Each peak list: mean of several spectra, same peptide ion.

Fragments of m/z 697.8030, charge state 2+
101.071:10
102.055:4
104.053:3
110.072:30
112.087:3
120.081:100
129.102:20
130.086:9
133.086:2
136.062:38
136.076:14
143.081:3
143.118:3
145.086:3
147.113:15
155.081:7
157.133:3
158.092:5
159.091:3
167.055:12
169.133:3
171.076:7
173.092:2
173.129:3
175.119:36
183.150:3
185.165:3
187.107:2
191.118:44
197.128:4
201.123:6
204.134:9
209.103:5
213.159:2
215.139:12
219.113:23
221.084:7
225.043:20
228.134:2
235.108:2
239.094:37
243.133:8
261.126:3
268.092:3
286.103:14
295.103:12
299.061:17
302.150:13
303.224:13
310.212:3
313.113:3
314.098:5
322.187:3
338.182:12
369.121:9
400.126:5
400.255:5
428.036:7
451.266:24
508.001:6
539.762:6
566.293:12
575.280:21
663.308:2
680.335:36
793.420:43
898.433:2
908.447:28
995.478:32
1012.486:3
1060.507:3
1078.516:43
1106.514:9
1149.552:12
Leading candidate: FAT[Phospho]SDLNDLYR - 0.99
Elemental formula: C58H88N15O23P
Backbone bonds with an ion: 9 of 10
Taxon: Escherichia coli
What each peak is:
112.087	R-NH3 immonium
120.081	F immonium
136.076	Y immonium
158.092	y1-NH3
175.119	y1
191.118	a2
219.113	b2
228.134	internal-LN
302.150	b3-H3PO4
338.182	y2
400.126	b3
451.266	y3
539.762	y9-H3PO4 2+
566.293	y4
575.280	y10-H3PO4 2+
663.308	y5-NH3
680.335	y5
793.420	y6
908.447	y7
995.478	y8
1078.516	y9-H3PO4
1149.552	y10-H3PO4

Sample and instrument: The analysed material came from Escherichia coli. The experiment used HCD for fragmentation.